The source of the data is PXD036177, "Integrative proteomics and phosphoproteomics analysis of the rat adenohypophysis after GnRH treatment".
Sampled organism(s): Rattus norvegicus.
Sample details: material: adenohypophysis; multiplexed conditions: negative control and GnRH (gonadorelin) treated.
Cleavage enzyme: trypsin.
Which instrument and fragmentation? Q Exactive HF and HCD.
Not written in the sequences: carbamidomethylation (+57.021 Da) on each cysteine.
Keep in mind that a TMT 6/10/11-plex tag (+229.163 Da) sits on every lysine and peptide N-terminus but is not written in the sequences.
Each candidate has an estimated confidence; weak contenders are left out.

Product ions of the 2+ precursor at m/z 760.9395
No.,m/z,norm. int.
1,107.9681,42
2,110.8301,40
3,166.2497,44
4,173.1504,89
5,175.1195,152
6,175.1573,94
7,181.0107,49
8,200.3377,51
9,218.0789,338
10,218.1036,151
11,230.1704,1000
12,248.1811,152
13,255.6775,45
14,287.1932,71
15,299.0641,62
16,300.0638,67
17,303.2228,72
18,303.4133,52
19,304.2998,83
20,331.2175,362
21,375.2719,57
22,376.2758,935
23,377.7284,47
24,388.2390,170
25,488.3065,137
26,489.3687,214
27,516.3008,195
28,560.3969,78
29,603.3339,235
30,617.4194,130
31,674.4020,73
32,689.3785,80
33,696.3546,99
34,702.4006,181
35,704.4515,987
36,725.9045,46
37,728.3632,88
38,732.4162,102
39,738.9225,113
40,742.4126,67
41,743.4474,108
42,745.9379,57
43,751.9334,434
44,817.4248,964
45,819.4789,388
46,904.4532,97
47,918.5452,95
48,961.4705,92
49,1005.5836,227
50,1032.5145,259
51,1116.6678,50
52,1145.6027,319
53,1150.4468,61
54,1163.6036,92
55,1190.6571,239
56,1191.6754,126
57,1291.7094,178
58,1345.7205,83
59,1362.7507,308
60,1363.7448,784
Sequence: TGQSVDSGAIK (high, 99%)
Modified residues: only the fixed ones | Molecular formula: C59[13C]8H115N15[15N]2O22 | Calculated monoisotopic mass: 1519.8612 Da | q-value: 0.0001 | Protein match: Golgi-associated PDZ and coiled-coil motif-containing protein (Gopc, A0A8I5ZTW6) | Protein positions: 138-148 | Species: Rattus norvegicus | Observed mass: 1519.864 Da
Interpreted peaks:
m/z 230.1704: whole tag
m/z 704.4515: y5
m/z 817.4248: b6
m/z 376.2758: y1
m/z 751.9334: precursor-H2O++
m/z 819.4789: y6
m/z 331.2175: b1
m/z 1145.6027: b10
m/z 1032.5145: b9
m/z 1190.6571: y10
m/z 603.3339: b4
m/z 1005.5836: y8
m/z 516.3008: b3
m/z 702.4006: b5
m/z 388.2390: b2
m/z 488.3065: a3
m/z 617.4194: y4
m/z 904.4532: b7
m/z 918.5452: y7
m/z 961.4705: b8
m/z 560.3969: y3
m/z 674.4020: a5
m/z 303.2228: a1